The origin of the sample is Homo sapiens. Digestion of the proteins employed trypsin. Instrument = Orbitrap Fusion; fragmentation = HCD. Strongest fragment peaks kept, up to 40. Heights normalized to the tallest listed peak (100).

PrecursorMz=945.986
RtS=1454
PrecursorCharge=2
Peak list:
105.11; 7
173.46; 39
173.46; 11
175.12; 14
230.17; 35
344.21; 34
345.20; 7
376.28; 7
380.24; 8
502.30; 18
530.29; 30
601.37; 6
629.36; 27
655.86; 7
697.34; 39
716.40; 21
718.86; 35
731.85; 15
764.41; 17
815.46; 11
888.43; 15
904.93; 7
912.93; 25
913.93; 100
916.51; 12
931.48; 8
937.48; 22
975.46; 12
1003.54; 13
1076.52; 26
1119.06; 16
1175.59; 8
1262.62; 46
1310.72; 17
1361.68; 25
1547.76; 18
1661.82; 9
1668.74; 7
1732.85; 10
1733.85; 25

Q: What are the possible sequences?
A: (+229.16)-NWVSVTSPVQASAC(+57.02)R (0.99)

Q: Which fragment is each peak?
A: [(175.12, "y1"), (888.43, "y8"), (975.46, "y9"), (1076.52, "y10"), (1175.59, "y11"), (1262.62, "y12"), (1361.68, "y13"), (1547.76, "y14"), (344.21, "b1"), (530.29, "b2"), (629.36, "b3"), (716.40, "b4"), (815.46, "b5"), (916.51, "b6"), (1003.54, "b7"), (502.30, "a2"), (601.37, "a3"), (937.48, "parent-NH3^2"), (230.17, "whole tag")]

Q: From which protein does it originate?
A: Pancreatic secretory granule membrane major glycoprotein GP2 (GP2, P55259), residues 271 to 285.

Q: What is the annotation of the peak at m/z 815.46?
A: The signal at m/z 815.46 corresponds to b5, namely the first 5 residues (NWVSV), charge 1+.